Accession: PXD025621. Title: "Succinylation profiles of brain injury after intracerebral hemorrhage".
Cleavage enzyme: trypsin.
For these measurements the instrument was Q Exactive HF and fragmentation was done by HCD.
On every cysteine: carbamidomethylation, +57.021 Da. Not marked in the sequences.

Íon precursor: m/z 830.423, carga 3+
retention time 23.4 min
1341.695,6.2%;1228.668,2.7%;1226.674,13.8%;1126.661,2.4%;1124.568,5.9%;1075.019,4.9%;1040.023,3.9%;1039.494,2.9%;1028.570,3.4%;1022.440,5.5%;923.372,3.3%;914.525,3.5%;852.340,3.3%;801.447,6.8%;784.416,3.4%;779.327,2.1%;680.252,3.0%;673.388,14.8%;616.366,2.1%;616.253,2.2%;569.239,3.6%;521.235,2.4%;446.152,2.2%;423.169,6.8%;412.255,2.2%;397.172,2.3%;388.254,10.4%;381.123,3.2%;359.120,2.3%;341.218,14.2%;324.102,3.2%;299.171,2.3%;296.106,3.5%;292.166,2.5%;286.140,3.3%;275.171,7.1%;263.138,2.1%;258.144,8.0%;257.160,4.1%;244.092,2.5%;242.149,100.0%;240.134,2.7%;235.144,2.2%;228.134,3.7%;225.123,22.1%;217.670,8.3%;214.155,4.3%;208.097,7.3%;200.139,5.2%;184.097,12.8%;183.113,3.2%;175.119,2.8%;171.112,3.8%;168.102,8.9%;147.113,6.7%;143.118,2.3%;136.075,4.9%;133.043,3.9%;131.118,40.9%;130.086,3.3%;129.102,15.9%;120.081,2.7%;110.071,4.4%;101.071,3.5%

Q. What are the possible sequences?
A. LQVASDENYKDPTNLQGK[+100.0160]LQK [almost certain]

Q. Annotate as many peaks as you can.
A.
* 147.113 = y1
* 275.171 = y2
* 388.254 = y3
* 616.366 = y4
* 673.388 = y5
* 801.447 = y6
* 914.525 = y7
* 1028.570 = y8
* 1226.674 = y10
* 1341.695 = y11
* 1039.494 = y17++
* 1075.019 = y18++
* 1124.568 = y19++
* 242.149 = b2
* 341.218 = b3
* 412.255 = b4
* 129.102 = y1-H2O
* 130.086 = y1-NH3
* 257.160 = y2-H2O
* 258.144 = y2-NH3
* 784.416 = y6-NH3
* 225.123 = b2-NH3
* 214.155 = a2
* 143.118 = VA-CO internal
* 171.112 = VA internal
* 200.139 = QV-CO internal
* 228.134 = QV internal
* 244.092 = EN internal
* 286.140 = GK[+100.0160] internal
* 292.166 = YK internal
* 299.171 = QVA internal
* 359.120 = DEN internal
* 446.152 = SDEN internal
* 521.235 = NYKD internal
* 101.071 = immonium Q
* 136.075 = immonium Y

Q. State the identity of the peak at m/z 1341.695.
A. The peak at m/z 1341.695 is the ion y11, which here means the last 11 residues (DPTNLQGKLQK), charge 1+.

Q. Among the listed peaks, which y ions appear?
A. y1, y2, y3, y4, y5, y6, y7, y8, y10, y11, y17, y18 and y19.

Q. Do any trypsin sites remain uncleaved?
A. 1, on the C-terminal side of K10.